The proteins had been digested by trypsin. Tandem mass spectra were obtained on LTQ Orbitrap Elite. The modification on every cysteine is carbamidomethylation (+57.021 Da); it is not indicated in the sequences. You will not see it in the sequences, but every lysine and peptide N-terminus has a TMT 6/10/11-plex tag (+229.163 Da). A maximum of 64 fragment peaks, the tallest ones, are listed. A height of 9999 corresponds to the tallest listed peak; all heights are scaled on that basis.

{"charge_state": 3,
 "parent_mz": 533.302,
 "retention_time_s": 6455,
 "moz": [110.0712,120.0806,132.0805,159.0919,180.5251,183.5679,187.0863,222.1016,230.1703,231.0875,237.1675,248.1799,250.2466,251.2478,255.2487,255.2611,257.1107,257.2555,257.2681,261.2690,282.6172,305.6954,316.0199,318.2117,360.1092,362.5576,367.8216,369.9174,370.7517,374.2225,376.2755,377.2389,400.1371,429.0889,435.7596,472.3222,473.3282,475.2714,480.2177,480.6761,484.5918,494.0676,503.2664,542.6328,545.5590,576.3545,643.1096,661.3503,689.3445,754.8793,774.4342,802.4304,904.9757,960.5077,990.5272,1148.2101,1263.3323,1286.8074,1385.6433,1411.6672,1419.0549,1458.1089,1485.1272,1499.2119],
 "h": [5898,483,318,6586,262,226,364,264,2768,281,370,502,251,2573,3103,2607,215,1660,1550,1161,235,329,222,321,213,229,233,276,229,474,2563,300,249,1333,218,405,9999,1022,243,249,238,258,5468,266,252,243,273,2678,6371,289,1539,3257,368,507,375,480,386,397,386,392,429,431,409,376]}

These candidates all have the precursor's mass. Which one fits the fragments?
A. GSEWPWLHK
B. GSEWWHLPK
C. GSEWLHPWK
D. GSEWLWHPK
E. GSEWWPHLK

(D)

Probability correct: 99%
Fragment assignments: 473.3282 -> y2 | 159.0919 -> imm W | 689.3445 -> b4 | 110.0712 -> imm H | 503.2664 -> b3 | 802.4304 -> b5 | 230.1703 -> cleaved tag | 661.3503 -> a4 | 376.2755 -> y1 | 774.4342 -> a5 | 475.2714 -> a3 | 374.2225 -> b2 | 237.1675 -> y2^2 | 305.6954 -> y3^2